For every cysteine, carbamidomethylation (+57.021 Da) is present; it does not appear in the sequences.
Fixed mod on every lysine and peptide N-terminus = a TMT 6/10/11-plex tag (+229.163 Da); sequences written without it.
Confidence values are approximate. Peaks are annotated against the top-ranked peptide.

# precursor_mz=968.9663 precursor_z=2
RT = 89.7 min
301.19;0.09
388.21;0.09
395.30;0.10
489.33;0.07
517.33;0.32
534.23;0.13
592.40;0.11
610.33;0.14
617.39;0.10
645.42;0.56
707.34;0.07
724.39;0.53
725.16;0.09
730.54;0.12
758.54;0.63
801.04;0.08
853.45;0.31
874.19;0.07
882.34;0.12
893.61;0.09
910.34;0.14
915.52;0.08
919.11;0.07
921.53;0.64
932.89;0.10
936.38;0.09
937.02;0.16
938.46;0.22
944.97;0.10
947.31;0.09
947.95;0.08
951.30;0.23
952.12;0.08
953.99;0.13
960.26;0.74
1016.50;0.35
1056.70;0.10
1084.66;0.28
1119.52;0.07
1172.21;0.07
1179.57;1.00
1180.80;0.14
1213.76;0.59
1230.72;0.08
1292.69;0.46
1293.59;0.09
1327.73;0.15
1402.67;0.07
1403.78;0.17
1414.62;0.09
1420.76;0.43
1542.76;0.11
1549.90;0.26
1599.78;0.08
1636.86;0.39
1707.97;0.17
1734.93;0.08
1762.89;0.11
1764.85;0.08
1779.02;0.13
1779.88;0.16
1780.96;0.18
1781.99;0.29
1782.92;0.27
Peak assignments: [(395.30, "y(3)+ +GYR"), (610.33, "y(5)+ +SQ"), (724.39, "y(6)+ +N"), (853.45, "y(7)+ +E"), (1016.50, "y(8)+ +Y"), (1179.57, "y(9)+ +Y"), (1292.69, "y(10)+ +I"), (1420.76, "y(11)+ +Q"), (1549.90, "y(12)+ +E"), (1636.86, "y(13)+ +S"), (301.19, "b(1)+ +A"), (388.21, "b(2)+ +S"), (517.33, "b(3)+ +E"), (645.42, "b(4)+ +Q"), (758.54, "b(5)+ +I"), (921.53, "b(6)+ +Y"), (1084.66, "b(7)+ +Y"), (1213.76, "b(8)+ +E"), (1327.73, "b(9)+ +N"), (1414.62, "b(10)+ +S"), (1542.76, "b(11)+ +Q"), (1599.78, "b(12)+ +G"), (1762.89, "b(13)+ +Y"), (592.40, "y(5)-H2O+"), (707.34, "y(6)-NH3+"), (1402.67, "y(11)-H2O+"), (1403.78, "y(11)-NH3+"), (489.33, "a(3)+"), (617.39, "a(4)+"), (730.54, "a(5)+"), (893.61, "a(6)+"), (1734.93, "a(13)+"), (960.26, "p-H2O++"), (1293.59, "y(10)+ 13C")]
Plausible peptides:
  ASEQIYYENSQGYR (secure)
Error: +0.8 ppm
Matched intensity: 71%
Bond coverage: 13 of 13
Protein match: Anthrax toxin receptor 1 (Antxr1, Q9CZ52)
Taxon: Mus musculus
Observed mass: 1935.918 Da
Stretches of unproven order: none

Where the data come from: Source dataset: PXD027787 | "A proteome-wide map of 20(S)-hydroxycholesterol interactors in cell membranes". The specimen is from Mus musculus. Recorded for this sample: strain: NIH3T3; material: cell lysate; extract: biotinylated 20(S)-hydroxycholesterol probe pulldown; method: TMT10plex labelling, real-time search. Peptides were generated by digestion with trypsin. Fragmentation method: CID. MS2 resolution: low (0.5 m/z tolerance).